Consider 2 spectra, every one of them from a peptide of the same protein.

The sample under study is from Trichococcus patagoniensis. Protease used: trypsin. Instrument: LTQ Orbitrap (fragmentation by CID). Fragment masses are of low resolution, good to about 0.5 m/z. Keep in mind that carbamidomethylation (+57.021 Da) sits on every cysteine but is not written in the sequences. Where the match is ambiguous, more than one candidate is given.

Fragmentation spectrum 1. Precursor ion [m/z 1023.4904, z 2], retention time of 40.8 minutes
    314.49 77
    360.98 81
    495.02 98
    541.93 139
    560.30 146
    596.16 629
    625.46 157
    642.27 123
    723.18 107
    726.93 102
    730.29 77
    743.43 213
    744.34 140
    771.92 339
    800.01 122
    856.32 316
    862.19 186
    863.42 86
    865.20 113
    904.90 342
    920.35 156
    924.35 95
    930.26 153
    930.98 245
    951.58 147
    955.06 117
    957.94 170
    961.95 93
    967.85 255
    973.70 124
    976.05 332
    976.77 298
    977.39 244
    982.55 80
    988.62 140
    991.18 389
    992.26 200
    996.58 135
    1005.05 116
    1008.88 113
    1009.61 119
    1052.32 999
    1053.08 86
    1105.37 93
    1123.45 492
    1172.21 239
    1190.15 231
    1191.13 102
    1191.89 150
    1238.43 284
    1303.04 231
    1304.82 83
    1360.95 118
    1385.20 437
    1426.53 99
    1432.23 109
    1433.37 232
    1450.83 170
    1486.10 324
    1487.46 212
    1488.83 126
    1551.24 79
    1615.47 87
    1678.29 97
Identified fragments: y4 = 495.02; y5 +T = 596.16; y7 +LF = 856.32; y9 +PV = 1052.32; y10 +A = 1123.45; y11 +D = 1238.43; y12 +M(+15.99) = 1385.20; y14 +ET = 1615.47; y16++ +PF = 930.26; b5 = 560.30; b14 = 1551.24; y10-H2O = 1105.37; b5-H2O = 541.93; b11-H2O = 1172.21
Proposed peptide: EGPFETM(+15.99)DAPVLFTYQGK
Confidence: 0.99

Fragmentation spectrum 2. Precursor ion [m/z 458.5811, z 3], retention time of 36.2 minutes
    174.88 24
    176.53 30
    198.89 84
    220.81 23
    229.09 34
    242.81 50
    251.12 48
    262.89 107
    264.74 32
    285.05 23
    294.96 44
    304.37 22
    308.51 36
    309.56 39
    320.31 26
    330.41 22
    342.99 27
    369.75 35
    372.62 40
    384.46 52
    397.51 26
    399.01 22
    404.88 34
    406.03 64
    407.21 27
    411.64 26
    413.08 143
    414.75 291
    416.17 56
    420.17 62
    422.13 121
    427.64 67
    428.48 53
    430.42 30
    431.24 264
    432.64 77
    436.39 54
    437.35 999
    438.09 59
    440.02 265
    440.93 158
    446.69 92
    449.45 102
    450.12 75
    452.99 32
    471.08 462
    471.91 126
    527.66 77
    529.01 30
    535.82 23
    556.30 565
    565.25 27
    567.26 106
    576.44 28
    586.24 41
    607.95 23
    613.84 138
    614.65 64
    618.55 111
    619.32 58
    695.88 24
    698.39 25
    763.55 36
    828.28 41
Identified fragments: y2 +ER = 304.37; y4 +WK = 618.55; y6++ +PL = 414.75; y7++ +L = 471.08; y9++ +GI = 556.30; y10++ +D = 613.84; b3 +M(+15.99)DG = 320.31
Proposed peptide: M(+15.99)DGILPLWKER
Confidence: 0.99

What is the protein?
tRNA pseudouridine synthase B (truB, A0A2T5ILR4).

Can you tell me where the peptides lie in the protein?
MDGILPLWKER (1-11), EGPFETMDAPVLFTYQGK (263-280).

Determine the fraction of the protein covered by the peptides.
Sequence coverage: 29/303 residues, 10%.